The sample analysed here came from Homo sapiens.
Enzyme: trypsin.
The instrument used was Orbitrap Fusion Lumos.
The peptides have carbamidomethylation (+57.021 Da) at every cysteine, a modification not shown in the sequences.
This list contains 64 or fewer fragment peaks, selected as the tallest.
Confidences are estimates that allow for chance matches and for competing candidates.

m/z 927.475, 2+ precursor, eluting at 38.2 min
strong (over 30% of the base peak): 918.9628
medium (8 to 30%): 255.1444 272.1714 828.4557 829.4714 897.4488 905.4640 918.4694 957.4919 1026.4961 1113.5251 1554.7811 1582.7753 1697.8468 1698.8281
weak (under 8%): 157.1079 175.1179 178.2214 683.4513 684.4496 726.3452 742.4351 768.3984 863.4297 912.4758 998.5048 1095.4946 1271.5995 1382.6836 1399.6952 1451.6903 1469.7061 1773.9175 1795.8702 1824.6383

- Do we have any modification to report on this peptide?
  No, none to report.

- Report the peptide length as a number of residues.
  Its length is 20 residues.

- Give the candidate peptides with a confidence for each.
  RGLGAGAGAGEESPATSLPR (near certain, 99%)

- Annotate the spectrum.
  - 157.1079: y1-H2O
- 175.1179: y1
- 255.1444: y2-NH3
- 272.1714: y2
- 726.3452: b17-H2O^2
- 768.3984: b10
- 828.4557: y8
- 897.4488: b11
- 918.4694: p-H2O^2
- 918.9628: p-NH3^2
- 957.4919: y9
- 998.5048: a12
- 1026.4961: b12
- 1113.5251: b13
- 1271.5995: y13
- 1382.6836: b16
- 1399.6952: y15
- 1451.6903: b17-H2O
- 1469.7061: b17
- 1554.7811: a18
- 1582.7753: b18
- 1697.8468: y19

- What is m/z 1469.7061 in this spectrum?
  The ion b17 gives the peak at m/z 1469.7061; it corresponds to the first 17 residues (RGLGAGAGAGEESPATS), charge 1+.